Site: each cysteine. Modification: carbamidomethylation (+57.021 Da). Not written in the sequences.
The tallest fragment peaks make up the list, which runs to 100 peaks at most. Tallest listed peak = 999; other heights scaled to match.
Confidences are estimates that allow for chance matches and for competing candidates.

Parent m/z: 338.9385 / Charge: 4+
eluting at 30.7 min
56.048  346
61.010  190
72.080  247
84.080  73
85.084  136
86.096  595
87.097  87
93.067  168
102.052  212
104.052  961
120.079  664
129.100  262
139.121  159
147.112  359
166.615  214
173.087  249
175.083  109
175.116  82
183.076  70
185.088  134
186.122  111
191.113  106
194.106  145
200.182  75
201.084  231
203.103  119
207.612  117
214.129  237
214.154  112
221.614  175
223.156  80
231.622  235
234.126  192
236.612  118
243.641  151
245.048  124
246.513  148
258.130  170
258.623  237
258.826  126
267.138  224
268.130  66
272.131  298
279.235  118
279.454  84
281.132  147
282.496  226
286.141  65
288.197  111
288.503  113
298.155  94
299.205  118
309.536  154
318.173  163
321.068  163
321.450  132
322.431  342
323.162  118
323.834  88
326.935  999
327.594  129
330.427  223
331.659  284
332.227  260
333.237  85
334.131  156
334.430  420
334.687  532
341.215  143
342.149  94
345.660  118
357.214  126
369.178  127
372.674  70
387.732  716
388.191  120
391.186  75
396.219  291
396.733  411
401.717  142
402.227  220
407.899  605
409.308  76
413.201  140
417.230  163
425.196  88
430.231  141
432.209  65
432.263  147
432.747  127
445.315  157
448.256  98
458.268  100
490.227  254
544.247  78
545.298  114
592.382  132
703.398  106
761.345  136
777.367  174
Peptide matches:
#1 MKETAEAFLGKK: 99%
Modifications: none; Elemental formula: C60H101N15O18S; Theoretical neutral mass: 1351.7170 Da; Mass error: +5.8 ppm; Protein match: Luminal-binding protein 5 (L484_007819, W9RWI9); Residues: 160-171; Observed mass: 1351.725 Da; Order taken from the database: K2-T4, G10-K11
Fragment matches: 84.080: Imm-K-NH3 | 86.096: Imm-L/I | 104.052: Imm-M | 120.079: Imm-F | 129.100: y1-H2O | 147.112: y1 | 223.156: y4(2+) | 236.612: b4-H2O(2+) | 272.131: b5-H2O(2+) | 288.503: y8(3+) | 299.205: int(LGK) | 332.227: y3 | 334.430: precursor-H2O(4+) | 345.660: b6(2+) | 387.732: y7-H2O(2+) | 396.733: y7(2+) | 407.899: y11(3+) | 430.231: int(KETA) | 445.315: y4 | 490.227: b4 | 544.247: b5-NH3 | 592.382: y5 | 761.345: b7

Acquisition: The biological source of the sample is Morus alba. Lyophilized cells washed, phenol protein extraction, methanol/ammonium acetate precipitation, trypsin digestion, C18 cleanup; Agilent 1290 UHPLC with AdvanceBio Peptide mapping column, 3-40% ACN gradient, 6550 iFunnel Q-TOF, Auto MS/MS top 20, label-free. Conditions of this sample: material: suspension culture cells; extract: total protein, phenol extraction, tryptic digest; treatment: control (unelicited); time: 24 h. Cleavage enzyme: trypsin. For these measurements the instrument was 6550 iFunnel Q-TOF LC/MS and fragmentation was done by CID.